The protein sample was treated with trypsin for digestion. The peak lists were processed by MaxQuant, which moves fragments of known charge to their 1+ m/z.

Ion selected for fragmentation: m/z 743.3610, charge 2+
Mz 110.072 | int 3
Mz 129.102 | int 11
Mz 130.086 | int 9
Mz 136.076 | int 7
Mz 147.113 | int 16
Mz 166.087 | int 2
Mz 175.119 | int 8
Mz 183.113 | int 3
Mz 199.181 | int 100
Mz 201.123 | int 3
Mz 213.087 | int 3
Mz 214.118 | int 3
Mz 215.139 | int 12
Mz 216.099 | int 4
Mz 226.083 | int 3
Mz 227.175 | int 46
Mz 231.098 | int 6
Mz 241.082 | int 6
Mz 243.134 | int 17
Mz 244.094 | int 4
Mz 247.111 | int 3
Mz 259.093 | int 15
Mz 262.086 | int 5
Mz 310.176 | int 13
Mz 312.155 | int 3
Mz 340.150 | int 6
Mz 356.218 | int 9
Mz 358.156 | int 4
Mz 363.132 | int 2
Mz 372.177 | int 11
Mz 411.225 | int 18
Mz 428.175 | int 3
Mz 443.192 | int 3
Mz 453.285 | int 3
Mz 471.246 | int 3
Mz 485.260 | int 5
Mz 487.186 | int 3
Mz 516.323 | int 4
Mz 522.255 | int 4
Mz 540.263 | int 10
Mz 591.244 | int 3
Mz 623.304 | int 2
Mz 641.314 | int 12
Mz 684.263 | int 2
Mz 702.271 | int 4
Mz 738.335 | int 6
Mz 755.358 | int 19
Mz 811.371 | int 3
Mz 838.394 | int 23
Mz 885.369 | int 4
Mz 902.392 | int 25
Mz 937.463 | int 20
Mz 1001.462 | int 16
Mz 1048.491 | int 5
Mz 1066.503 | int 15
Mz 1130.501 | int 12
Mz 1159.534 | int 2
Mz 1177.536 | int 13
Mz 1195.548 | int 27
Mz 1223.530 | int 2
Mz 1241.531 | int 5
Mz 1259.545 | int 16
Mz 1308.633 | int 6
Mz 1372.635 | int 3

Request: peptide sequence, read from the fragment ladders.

Precursor m/z = 743.3610, charge = 2+, neutral mass = 1484.707 Da.

y series, read from the C-terminus, starting from water plus a proton (19.018):
y1 147.113: +128.095 = K
y2 310.176: +163.063 = Y
y3 411.225: +101.049 = T
y4 540.263: +129.038 = E
y5 641.314: +101.051 = T
y6 755.358: +114.044 = N
y7 902.392: +147.034 = M(+15.99)
y8 1001.462: +99.070 = V
y9 1130.501: +129.039 = E
y10 1259.545: +129.044 = E
y11 1372.635: +113.090 = L/I
Last y -> MH+ (whole peptide): 113.08 = L/I

Series: b; read from: N-terminus; start: a proton (1.007):
b2 227.175: +226.168 = perhaps L/I + L/I
b3 356.218: +129.043 = E
b4 485.260: +129.042 = E

The match is ILEEVM(ox)NTETYK (calculated mass 1484.707 Da). These steps cannot tell L from I.

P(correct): 99%
Assignments: 147.113: y1, 310.176: y2, 411.225: y3, 540.263: y4, 641.314: y5, 755.358: y6, 902.392: y7, 1001.462: y8, 1130.501: y9, 1259.545: y10, 1372.635: y11, 227.175: b2, 356.218: b3, 485.260: b4, 129.102: y1-H2O, 130.086: y1-NH3, 522.255: y4-H2O, 623.304: y5-H2O, 738.335: y6-NH3, 838.394: y7-CH4SO, 885.369: y7-NH3, 937.463: y8-CH4SO, 1066.503: y9-CH4SO, 1195.548: y10-CH4SO, 1241.531: y10-H2O, 1308.633: y11-CH4SO, 199.181: a2, 213.087: int TE-H2O, 215.139: int LE-CO, 216.099: int NT, 231.098: int TE, 241.082: int EE-H2O, 243.134: int LE, 247.111: int VM(ox), 259.093: int EE, 262.086: int M(ox)N, 363.132: int M(ox)NT, 372.177: int LEE, 471.246: int LEEV, 136.076: Y immonium